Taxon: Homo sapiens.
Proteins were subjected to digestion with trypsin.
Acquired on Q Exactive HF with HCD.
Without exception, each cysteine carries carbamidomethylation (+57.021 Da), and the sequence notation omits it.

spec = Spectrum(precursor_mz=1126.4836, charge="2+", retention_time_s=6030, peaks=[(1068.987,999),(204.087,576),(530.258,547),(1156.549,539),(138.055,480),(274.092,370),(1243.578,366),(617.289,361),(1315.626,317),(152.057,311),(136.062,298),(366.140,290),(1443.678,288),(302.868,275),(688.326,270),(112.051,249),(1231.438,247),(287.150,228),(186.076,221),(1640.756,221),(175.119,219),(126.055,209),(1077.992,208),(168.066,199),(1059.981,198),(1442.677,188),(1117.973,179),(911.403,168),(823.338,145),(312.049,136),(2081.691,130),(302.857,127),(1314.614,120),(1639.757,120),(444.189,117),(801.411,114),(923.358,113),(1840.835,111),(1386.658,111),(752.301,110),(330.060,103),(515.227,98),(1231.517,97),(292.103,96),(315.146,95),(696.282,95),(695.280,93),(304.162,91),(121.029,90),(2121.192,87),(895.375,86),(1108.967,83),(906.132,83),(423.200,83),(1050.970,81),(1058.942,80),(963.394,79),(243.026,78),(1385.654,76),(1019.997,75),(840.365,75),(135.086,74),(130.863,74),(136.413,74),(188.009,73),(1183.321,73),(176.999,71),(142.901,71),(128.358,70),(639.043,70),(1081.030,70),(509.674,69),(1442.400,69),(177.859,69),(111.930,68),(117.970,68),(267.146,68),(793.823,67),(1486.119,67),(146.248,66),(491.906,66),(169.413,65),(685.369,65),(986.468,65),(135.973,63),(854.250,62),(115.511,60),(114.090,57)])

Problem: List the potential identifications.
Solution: QWEAGS(ph)AGAASPEELASPEER (98%)

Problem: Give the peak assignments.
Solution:
y1	175.119
a2	287.150
y2	304.162
b2	315.146
b3	444.189
b4	515.227
y4	530.258
y5	617.289
y6	688.326
y7	801.411
b9-H3PO4	840.365
b10-H3PO4	911.403
parent-NH3(2+)	1117.973
y10	1156.549
y11	1243.578
y12	1314.614
y13	1385.654
y13 13C	1386.658
y14	1442.677
y14 13C	1443.678
y17-H3PO4	1639.757
y17-H3PO4 13C	1640.756